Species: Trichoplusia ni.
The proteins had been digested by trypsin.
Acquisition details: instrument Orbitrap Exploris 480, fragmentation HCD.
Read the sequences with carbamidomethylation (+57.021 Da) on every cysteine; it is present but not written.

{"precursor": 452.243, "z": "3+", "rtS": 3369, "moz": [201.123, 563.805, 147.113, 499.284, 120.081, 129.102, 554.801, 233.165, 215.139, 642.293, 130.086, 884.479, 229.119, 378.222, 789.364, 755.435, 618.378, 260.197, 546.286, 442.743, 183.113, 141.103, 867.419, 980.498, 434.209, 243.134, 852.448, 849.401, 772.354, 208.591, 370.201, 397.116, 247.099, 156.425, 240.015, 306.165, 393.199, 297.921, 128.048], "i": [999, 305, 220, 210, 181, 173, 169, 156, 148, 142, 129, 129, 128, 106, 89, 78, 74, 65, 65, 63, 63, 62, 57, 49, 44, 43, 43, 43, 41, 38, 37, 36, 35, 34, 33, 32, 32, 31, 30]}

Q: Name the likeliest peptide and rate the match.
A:
1) DLELEHRMALK, probability 0.99

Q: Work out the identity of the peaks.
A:
y1: 147.113
y2: 260.197
y5: 618.378
y6: 755.435
y6 2+: 378.222
y7: 884.479
y7 2+: 442.743
y8 2+: 499.284
y9 2+: 563.805
b2: 229.119
y1-H2O: 129.102
y1-NH3: 130.086
y9-H2O 2+: 554.801
a2: 201.123
int. LE-CO: 215.139
int. LE: 243.134

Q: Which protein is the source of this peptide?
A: Serine/threonine-protein kinase ppk5 isoform X1 (LOC113492627, A0A7E5VCG7), residues 684 to 694.